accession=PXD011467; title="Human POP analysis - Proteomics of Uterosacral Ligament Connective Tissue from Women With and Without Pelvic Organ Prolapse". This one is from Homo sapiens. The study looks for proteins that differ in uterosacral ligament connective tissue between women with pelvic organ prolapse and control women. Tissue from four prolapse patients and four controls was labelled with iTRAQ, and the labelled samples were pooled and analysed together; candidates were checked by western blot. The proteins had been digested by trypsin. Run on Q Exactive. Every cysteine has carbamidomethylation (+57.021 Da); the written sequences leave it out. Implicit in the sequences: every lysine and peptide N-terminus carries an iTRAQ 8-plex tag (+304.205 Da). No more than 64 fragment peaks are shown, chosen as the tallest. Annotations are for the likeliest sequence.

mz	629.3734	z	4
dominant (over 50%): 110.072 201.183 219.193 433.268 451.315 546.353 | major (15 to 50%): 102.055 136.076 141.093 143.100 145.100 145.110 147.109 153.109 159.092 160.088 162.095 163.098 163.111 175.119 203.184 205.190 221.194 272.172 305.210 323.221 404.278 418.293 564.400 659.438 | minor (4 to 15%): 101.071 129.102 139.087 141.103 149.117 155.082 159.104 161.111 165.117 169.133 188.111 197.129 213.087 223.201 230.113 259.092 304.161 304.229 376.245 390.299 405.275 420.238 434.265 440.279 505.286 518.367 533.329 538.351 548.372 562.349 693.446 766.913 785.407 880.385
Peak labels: 451.32 [y1 +K]; 564.40 [y2 +L]; 693.45 [y3 +E]; 433.27 [b1 +Q]; 546.35 [b2 +I]; 659.44 [b3 +I]; 405.28 [a1]; 101.07 [imm(Q)]; 102.06 [imm(E)]; 305.21 [whole tag]
Peptide: QIILEKEETEELK
Est. probability: 0.99
Modifications: only the fixed ones; Monoisotopic mass: 2513.4720 Da; Mass error: -3.0 ppm; Cleavages seen: 6 of 12; Protein match: X-ray repair cross-complementing protein 6 (XRCC6, P12956); Order taken from the database: L4-E10